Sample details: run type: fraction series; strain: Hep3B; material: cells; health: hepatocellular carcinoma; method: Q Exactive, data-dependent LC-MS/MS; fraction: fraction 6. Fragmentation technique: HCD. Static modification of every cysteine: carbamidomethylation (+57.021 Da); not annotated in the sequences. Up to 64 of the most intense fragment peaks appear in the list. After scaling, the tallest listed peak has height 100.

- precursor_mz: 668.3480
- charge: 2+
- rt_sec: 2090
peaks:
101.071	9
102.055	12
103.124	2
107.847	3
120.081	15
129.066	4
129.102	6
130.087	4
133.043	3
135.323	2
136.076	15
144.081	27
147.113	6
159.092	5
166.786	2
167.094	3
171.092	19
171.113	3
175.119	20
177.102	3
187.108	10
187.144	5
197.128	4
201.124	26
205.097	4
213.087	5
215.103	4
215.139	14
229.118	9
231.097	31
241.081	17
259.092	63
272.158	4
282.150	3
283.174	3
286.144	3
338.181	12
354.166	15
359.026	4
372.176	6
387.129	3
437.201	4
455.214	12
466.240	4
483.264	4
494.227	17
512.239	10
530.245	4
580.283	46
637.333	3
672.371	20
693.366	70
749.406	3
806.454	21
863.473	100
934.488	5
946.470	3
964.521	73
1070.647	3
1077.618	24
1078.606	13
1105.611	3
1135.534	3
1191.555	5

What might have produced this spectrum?
  EELTGLLNQYR (99%)

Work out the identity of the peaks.
y1 175.119; y2 338.181; y3 466.240; y4 580.283; y5 693.366; y6 806.454; y7 863.473; y8 964.521; b2 259.092; b3 372.176; b5 530.245; b2-H2O 241.081; b3-H2O 354.166; b4-H2O 455.214; b5-H2O 512.239; a1 102.055; a2 231.097; internal-GL 171.113; internal-LT-CO 187.144; internal-LT-H2O 197.128; internal-LT 215.139; internal-LTG 272.158; immonium Q 101.071; immonium Y 136.076

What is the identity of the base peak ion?
Assignment for m/z 863.473: y7, i.e. the last 7 residues (GLLNQYR), charge 1+.

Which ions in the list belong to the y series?
y1, y2, y3, y4, y5, y6, y7 and y8.

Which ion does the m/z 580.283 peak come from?
m/z 580.283 is identified as y4, representing the last 4 residues (NQYR), charge 1+.